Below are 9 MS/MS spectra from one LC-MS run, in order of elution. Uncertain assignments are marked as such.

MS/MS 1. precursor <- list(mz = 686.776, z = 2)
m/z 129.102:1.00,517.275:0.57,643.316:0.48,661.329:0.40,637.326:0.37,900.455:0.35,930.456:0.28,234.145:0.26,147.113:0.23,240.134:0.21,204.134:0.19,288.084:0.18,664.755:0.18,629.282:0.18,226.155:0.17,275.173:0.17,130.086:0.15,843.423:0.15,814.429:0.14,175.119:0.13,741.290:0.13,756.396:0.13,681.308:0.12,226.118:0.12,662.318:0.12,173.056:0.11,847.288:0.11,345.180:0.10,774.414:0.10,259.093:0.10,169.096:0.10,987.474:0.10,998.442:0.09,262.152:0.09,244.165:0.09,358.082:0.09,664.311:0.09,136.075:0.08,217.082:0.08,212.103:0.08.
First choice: DGDSGSLGS(ph)PSASR
Certainty: leaning
Also possible: DGDSGS(ph)LGSPSASR, doubtful
Protein: Sphingomyelin phosphodiesterase 3 (Smpd3, Q9JJY3)
Measured neutral mass: 1371.537 Da
Peak assignments (top candidate): 175.119 y1; 262.152 y2; 517.275 y5; 741.290 y7; 998.442 y10; 173.056 b2; 288.084 b3; 643.316 y7-H3PO4; 756.396 y8-H3PO4; 843.423 y9-H3PO4; 900.455 y10-H3PO4; 987.474 y11-H3PO4; 345.180 int. SGSL

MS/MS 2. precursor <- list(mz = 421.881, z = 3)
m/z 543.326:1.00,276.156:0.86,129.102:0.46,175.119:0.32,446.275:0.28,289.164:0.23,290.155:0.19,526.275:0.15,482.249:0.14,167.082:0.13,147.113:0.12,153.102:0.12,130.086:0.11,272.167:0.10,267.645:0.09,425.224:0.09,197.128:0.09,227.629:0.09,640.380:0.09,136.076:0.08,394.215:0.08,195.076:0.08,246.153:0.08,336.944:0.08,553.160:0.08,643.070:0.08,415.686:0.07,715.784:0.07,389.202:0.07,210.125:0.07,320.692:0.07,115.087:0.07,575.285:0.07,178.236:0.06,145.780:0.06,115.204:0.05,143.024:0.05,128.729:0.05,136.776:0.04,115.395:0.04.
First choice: ARNTT(ph)PPSLAR
Certainty: tentative
Also possible: ARNT(ph)TPPSLAR, tentative
Protein: Zinc finger C2HC domain-containing protein 1A (Zc2hc1a, Q8BJH1)
Measured neutral mass: 1262.621 Da
Peak assignments (top candidate): 175.119 y1; 246.153 y2; 446.275 y4; 543.326 y5; 272.167 y5 2+; 640.380 y6; 320.692 y6 2+; 425.224 b4-H2O; 526.275 b5-H3PO4

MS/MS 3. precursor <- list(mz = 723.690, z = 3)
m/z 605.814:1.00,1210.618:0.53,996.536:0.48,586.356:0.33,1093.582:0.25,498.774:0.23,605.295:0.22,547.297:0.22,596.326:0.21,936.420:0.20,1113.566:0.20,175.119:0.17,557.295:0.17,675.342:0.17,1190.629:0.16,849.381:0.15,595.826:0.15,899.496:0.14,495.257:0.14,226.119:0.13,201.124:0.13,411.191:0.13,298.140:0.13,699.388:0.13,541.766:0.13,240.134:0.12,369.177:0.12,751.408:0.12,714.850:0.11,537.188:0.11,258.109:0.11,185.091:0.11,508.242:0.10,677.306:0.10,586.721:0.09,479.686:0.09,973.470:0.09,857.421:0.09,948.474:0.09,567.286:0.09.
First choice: GASPVT(ph)PSTTPPPPTDPQLTK
Certainty: tentative
Also possible: GAS(ph)PVTPSTTPPPPTDPQLTK, doubtful; GASPVTPSTT(ph)PPPPTDPQLTK, doubtful; GASPVTPS(ph)TTPPPPTDPQLTK, doubtful
Protein: Centrosomal protein of 170 kDa protein B (Cep170b, Q80U49)
Measured neutral mass: 2168.048 Da
Peak assignments (top candidate): 586.356 y5; 899.496 y8; 996.536 y9; 498.774 y9 2+; 1093.582 y10; 547.297 y10 2+; 1190.629 y11; 595.826 y11 2+; 495.257 b6-H3PO4; 508.242 int. PPPTD; 605.295 int. PPPPTD; 596.326 y11 2+ isotope

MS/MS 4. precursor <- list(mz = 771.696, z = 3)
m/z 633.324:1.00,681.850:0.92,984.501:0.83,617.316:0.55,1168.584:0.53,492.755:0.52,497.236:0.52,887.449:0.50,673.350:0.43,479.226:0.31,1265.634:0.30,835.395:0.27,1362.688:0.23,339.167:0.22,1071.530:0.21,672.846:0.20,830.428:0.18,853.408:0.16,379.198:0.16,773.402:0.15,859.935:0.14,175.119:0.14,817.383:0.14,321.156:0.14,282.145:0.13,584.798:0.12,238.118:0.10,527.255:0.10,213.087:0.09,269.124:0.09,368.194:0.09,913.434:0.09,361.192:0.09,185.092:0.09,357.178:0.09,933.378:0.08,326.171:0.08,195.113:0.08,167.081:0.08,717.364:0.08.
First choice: ASPTGT(ph)PGTTPPPSPGGGVGGAAWR
Certainty: leaning
Also possible: AS(ph)PTGTPGTTPPPSPGGGVGGAAWR, doubtful
Protein: Serine/threonine-protein kinase BRSK1 (Brsk1, Q5RJI5)
Measured neutral mass: 2312.066 Da
Peak assignments (top candidate): 175.119 y1; 617.316 y6; 773.402 y8; 830.428 y9; 887.449 y10; 984.501 y11; 492.755 y11 2+; 1071.530 y12; 1168.584 y13; 584.798 y13 2+; 1265.634 y14; 633.324 y14 2+; 1362.688 y15; 681.850 y15 2+; 859.935 y19 2+; 357.178 b4; 672.846 y15-H2O 2+; 238.118 b3-H2O; 339.167 b4-H2O; 497.236 b6-H3PO4; 853.408 b10-H3PO4; 933.378 b10-H2O; 167.081 int. SP-H2O; 185.092 int. SP; 195.113 int. PP; 269.124 int. PGGG; 282.145 int. PPS; 368.194 int. PGGGV; 379.198 int. PPPS

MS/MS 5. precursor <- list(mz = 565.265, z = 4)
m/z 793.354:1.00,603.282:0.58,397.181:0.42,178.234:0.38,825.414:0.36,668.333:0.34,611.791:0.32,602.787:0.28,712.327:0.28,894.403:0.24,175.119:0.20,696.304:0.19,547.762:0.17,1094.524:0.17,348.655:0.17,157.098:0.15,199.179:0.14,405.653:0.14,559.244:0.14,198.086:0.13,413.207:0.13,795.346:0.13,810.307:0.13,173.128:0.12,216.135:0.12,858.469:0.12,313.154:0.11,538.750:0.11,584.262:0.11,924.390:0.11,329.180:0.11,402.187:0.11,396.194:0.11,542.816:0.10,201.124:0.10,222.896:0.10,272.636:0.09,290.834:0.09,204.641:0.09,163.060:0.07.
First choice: SKS(ph)DPSQLIQSLTPHSC(cam)HR
Certainty: leaning
Also possible: SKSDPS(ph)QLIQSLTPHSC(cam)HR, doubtful; S(ph)KSDPSQLIQSLTPHSC(cam)HR, doubtful
Protein: Tumor necrosis factor alpha-induced protein 3 (Tnfaip3, Q60769)
Measured neutral mass: 2257.031 Da
Peak assignments (top candidate): 175.119 y1; 559.244 y4; 696.304 y5; 348.655 y5 2+; 793.354 y6; 397.181 y6 2+; 894.403 y7; 1094.524 y9; 547.762 y9 2+; 611.791 y10 2+; 668.333 y11 2+; 216.135 b2; 810.307 b7; 405.653 b7 2+; 602.787 y10-H2O 2+; 603.282 y10-NH3 2+; 584.262 b6-H3PO4; 712.327 b7-H3PO4; 825.414 b8-H3PO4; 413.207 b8-H3PO4 2+; 173.128 int. SL-CO; 201.124 int. SL; 313.154 int. PSQ

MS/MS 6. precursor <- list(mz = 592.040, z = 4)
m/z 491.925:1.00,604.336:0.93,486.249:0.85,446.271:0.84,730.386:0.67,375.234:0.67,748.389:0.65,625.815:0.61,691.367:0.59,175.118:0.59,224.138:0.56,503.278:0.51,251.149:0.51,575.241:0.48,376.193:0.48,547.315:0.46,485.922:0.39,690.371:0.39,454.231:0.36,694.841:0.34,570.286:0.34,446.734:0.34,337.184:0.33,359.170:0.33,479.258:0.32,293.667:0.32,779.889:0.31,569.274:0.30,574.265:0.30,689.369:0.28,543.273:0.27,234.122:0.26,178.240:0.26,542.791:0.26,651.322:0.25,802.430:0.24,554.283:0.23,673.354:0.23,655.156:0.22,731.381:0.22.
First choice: IHDLREQLMNSS(ph)LGSGTASLR
Certainty: tentative
Also possible: IHDLREQLMNS(ph)SLGSGTASLR, tentative
Protein: Disks large homolog 4 (Dlg4, Q62108)
Measured neutral mass: 2364.131 Da
Peak assignments (top candidate): 175.118 y1; 375.234 y3; 446.271 y4; 547.315 y5; 604.336 y6; 691.367 y7; 748.389 y8; 251.149 b2; 479.258 b4; 446.734 b7 2+; 503.278 b8 2+; 625.815 b10 2+; 293.667 y6-H2O 2+; 673.354 y7-H2O; 337.184 y7-H2O 2+; 730.386 y8-H2O; 359.170 int. LMN

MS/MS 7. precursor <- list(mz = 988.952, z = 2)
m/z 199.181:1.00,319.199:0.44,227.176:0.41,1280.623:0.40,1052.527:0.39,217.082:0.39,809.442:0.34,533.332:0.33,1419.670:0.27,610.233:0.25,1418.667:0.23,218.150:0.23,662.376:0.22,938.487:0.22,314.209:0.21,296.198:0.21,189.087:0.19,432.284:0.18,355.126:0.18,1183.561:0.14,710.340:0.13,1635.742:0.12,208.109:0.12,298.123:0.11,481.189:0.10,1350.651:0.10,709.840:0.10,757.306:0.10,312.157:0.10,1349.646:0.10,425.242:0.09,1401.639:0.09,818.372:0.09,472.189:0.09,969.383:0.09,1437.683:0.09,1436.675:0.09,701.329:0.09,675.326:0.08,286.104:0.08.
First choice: LISESS(ph)PMNEFETLTAK
Certainty: confident
Modifications: phosphorylation on S6
Formula: C82H134N19O33PS
Cleavages seen: 12 of 16
Protein: Kinesin-like protein KIF21A (Kif21a, Q9QXL2)
Measured neutral mass: 1975.889 Da
Order not fixed by the main ion series: E4-S6, A16-K17
Peak assignments: 218.150 y2; 319.199 y3; 432.284 y4; 533.332 y5; 662.376 y6; 809.442 y7; 938.487 y8; 1052.527 y9; 1183.561 y10; 1280.623 y11; 227.176 b2; 314.209 b3; 1349.646 y12-H3PO4; 675.326 y12-H3PO4 2+; 1436.675 y13-H3PO4; 296.198 b3-H2O; 425.242 b4-H2O; 199.181 a2; 189.087 int. SE-CO; 217.082 int. SE; 472.189 int. PMNE; 1350.651 y12-H3PO4 isotope; 1437.683 y13-H3PO4 isotope

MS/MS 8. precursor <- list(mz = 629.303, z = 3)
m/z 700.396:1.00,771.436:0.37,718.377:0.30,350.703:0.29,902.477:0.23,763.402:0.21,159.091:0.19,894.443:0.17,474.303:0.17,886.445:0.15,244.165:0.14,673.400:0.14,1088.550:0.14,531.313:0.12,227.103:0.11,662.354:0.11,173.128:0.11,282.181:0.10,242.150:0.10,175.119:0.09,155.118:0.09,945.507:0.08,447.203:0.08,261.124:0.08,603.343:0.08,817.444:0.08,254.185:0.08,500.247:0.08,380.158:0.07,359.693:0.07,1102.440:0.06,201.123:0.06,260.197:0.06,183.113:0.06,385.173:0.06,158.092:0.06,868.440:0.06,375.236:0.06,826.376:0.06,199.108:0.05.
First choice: S(ph)LVGTPYWMAPEVISR
Certainty: tentative
Also possible: SLVGT(ph)PYWMAPEVISR, doubtful
Measured neutral mass: 1884.887 Da
Peak assignments (top candidate): 175.119 y1; 375.236 y3; 474.303 y4; 603.343 y5; 700.396 y6; 350.703 y6 2+; 771.436 y7; 902.477 y8; 1088.550 y9; 380.158 b3; 158.092 y1-NH3; 183.113 b2-H3PO4; 282.181 b3-H3PO4; 886.445 b8-H3PO4; 173.128 int. IS-CO; 199.108 int. TP; 201.123 int. IS; 227.103 int. PE; 261.124 int. PY; 447.203 int. PYW; 159.091 immonium W

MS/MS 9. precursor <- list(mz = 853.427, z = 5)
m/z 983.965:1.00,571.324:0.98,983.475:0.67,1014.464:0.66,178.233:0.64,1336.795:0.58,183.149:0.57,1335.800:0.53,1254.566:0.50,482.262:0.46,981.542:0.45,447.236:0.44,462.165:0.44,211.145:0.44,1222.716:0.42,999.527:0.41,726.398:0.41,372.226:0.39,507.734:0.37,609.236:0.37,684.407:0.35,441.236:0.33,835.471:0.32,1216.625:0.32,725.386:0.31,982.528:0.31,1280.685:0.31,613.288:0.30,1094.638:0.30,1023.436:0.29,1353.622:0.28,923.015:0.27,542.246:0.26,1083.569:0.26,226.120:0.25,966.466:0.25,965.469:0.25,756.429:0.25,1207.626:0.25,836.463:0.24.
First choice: KIIPTLEEGLQLPSPTATSQLPLES(ph)DAVEC(cam)LNYQHYK
Certainty: tentative
Also possible: KIIPTLEEGLQLPS(ph)PTATSQLPLESDAVEC(cam)LNYQHYK, doubtful
Measured neutral mass: 4262.099 Da
Peak assignments (top candidate): 447.236 y3; 965.469 y7; 1254.566 y9; 1353.622 y10; 1023.436 y16 2+; 1014.464 y26 3+; 1094.638 b10; 1222.716 b11; 1335.800 b12; 441.236 int. PTLE; 966.466 y7 isotope; 1336.795 b12 isotope

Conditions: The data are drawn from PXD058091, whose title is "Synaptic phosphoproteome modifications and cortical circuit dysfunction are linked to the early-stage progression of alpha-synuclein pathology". organism=Mus musculus. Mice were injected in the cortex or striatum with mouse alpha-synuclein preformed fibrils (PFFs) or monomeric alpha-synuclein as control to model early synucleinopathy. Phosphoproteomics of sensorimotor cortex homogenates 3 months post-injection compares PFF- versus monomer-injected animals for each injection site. Recorded for this sample: strain: C57; material: sensorimotor cortex homogenate; treatment: alpha-synuclein preformed fibrils; time: 3 months post-injection; extract: phosphopeptide enrichment (PolyMAC). The protein sample was treated with trypsin for digestion. Fragmentation by HCD; spectra measured on Orbitrap Fusion Lumos.